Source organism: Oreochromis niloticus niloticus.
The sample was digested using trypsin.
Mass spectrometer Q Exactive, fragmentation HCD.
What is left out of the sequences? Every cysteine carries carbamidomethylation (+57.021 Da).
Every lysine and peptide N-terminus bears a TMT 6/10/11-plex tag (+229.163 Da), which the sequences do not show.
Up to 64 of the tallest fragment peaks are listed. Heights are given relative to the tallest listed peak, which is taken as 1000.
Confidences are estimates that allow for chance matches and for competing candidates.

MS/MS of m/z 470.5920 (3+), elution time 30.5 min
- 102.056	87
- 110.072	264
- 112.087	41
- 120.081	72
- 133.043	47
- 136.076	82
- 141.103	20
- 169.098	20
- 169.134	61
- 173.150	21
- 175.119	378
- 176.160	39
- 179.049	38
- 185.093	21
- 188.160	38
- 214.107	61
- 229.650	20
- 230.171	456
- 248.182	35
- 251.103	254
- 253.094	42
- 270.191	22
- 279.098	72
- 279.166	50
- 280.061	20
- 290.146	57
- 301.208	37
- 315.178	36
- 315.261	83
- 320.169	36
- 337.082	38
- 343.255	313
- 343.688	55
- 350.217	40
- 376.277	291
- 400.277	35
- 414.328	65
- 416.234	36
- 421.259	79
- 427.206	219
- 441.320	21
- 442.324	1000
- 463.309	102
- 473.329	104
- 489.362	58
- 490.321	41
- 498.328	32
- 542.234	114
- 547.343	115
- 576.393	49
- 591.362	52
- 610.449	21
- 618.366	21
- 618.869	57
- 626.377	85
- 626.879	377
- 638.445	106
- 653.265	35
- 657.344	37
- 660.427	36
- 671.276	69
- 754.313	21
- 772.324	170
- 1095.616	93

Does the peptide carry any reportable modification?
No modifications to list.

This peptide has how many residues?
10 amino acid residues.

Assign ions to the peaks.
102.06: E immonium
110.07: H immonium
112.09: R-NH3 immonium
175.12: y1
214.11: y3 2+
230.17: tag ion
253.09: int(DH)
290.15: y2
315.26: a1
343.26: b1
414.33: a2
427.21: y3
442.32: b2
542.23: y4
610.45: a4
638.45: b4
653.27: y5-H2O
671.28: y5
754.31: y6-H2O
772.32: y6

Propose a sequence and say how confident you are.
#1 LVPVTEDHDR (99%)

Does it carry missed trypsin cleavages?
There are none.

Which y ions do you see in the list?
y1, y2, y3, y4, y5 and y6.